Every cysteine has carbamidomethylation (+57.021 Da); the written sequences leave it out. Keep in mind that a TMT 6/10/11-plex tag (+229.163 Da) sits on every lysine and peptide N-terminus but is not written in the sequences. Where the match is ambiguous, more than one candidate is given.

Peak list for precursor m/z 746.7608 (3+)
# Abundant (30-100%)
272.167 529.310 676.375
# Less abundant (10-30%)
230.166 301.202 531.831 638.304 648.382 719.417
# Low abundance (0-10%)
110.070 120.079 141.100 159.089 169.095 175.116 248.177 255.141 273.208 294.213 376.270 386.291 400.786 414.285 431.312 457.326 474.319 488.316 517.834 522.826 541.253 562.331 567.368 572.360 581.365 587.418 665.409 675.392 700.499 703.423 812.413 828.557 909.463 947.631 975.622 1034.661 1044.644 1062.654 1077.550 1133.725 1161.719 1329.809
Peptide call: KIQFSVPAPPSQLDPR
Estimated probability: 99%
Mods: only the fixed ones | Precursor mass error: -14.8 ppm | Bond coverage: 10 of 15 | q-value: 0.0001 | Source protein: Protein phosphatase 1 regulatory subunit 1B (Ppp1r1b, Q60829) | Protein positions: 8-23 | Taxon: Mus musculus | Observed mass: 2237.261 Da
Assignments: immonium F at 120.08; y1 at 175.12; intact tag at 230.17; y2-NH3 at 255.14; y2 at 272.17; b1^2 at 294.21; b4^2 at 488.32; b5-H2O^2 at 522.83; b5^2 at 531.83; int PSQLD at 541.25; b6-H2O^2 at 572.36; b6^2 at 581.37; b1 at 587.42; int PPSQLD at 638.30; b8^2 at 665.41; b2 at 700.50; y7 at 812.41; b3 at 828.56; y8 at 909.46; a4 at 947.63; b4 at 975.62; a5 at 1034.66; b5-H2O at 1044.64; b5 at 1062.65; y10 at 1077.55; a6 at 1133.73; b6 at 1161.72; b8 at 1329.81

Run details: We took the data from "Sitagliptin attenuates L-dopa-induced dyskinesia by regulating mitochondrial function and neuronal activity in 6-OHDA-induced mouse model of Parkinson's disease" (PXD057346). Derived from Mus musculus. Sample conditions: run type: fraction series; material: striatum; mixed conditions: vehicle + L-dopa and sitagliptin + L-dopa; fraction: fraction 01. Peptides were generated by digestion with trypsin. The instrument in this experiment was Orbitrap Exploris 240; ions were fragmented by HCD.